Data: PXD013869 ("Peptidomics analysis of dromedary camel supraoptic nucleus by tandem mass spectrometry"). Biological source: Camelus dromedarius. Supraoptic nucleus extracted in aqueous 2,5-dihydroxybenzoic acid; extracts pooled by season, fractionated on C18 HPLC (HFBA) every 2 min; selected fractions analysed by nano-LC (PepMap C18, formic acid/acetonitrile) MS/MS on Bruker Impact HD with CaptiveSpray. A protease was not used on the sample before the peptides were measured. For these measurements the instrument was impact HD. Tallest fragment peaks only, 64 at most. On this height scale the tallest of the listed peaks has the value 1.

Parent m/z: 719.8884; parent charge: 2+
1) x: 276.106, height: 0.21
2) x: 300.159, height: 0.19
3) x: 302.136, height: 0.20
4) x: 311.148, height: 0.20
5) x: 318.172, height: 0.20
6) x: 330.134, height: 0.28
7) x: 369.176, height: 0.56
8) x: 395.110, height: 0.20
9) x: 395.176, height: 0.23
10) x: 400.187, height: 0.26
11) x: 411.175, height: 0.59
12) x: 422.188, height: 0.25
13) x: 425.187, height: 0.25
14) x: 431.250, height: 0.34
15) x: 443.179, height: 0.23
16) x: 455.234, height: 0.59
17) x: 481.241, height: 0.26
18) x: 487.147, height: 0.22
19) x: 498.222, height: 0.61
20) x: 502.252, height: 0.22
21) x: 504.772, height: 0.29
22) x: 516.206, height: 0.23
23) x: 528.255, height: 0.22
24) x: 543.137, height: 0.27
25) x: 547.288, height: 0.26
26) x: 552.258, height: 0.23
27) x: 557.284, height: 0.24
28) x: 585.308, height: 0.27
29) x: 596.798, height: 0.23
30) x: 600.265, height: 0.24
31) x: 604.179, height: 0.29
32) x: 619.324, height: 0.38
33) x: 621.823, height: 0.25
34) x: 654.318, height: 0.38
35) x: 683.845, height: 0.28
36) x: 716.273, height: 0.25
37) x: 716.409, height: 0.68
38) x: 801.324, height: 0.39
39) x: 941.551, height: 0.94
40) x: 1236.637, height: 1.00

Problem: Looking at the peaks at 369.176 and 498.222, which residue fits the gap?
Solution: A residue mass of 129.043, that of glutamate (E), matches the observed gap of 129.046.

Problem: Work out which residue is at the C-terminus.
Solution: L/I, that is, leucine or isoleucine.

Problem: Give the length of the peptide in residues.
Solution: 14 residues in total.

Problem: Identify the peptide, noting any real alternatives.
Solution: PAAEEPSRAVLDAL
Certainty: very strong

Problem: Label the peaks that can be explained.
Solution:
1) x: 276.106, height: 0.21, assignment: unassigned
2) x: 300.159, height: 0.19, assignment: y3-H2O+
3) x: 302.136, height: 0.20, assignment: unassigned
4) x: 311.148, height: 0.20, assignment: unassigned
5) x: 318.172, height: 0.20, assignment: y3+
6) x: 330.134, height: 0.28, assignment: internal AEE
7) x: 369.176, height: 0.56, assignment: b4+
8) x: 395.110, height: 0.20, assignment: unassigned
9) x: 395.176, height: 0.23, assignment: unassigned
10) x: 400.187, height: 0.26, assignment: unassigned
11) x: 411.175, height: 0.59, assignment: unassigned
12) x: 422.188, height: 0.25, assignment: unassigned
13) x: 425.187, height: 0.25, assignment: unassigned
14) x: 431.250, height: 0.34, assignment: y4+
15) x: 443.179, height: 0.23, assignment: internal EEPS
16) x: 455.234, height: 0.59, assignment: b9++
17) x: 481.241, height: 0.26, assignment: unassigned
18) x: 487.147, height: 0.22, assignment: unassigned
19) x: 498.222, height: 0.61, assignment: b5+
20) x: 502.252, height: 0.22, assignment: unassigned
21) x: 504.772, height: 0.29, assignment: b10++
22) x: 516.206, height: 0.23, assignment: unassigned
23) x: 528.255, height: 0.22, assignment: unassigned
24) x: 543.137, height: 0.27, assignment: unassigned
25) x: 547.288, height: 0.26, assignment: unassigned
26) x: 552.258, height: 0.23, assignment: unassigned
27) x: 557.284, height: 0.24, assignment: unassigned
28) x: 585.308, height: 0.27, assignment: unassigned
29) x: 596.798, height: 0.23, assignment: unassigned
30) x: 600.265, height: 0.24, assignment: unassigned
31) x: 604.179, height: 0.29, assignment: unassigned
32) x: 619.324, height: 0.38, assignment: unassigned
33) x: 621.823, height: 0.25, assignment: unassigned
34) x: 654.318, height: 0.38, assignment: b13++
35) x: 683.845, height: 0.28, assignment: unassigned
36) x: 716.273, height: 0.25, assignment: unassigned
37) x: 716.409, height: 0.68, assignment: unassigned
38) x: 801.324, height: 0.39, assignment: unassigned
39) x: 941.551, height: 0.94, assignment: y9+
40) x: 1236.637, height: 1.00, assignment: b12+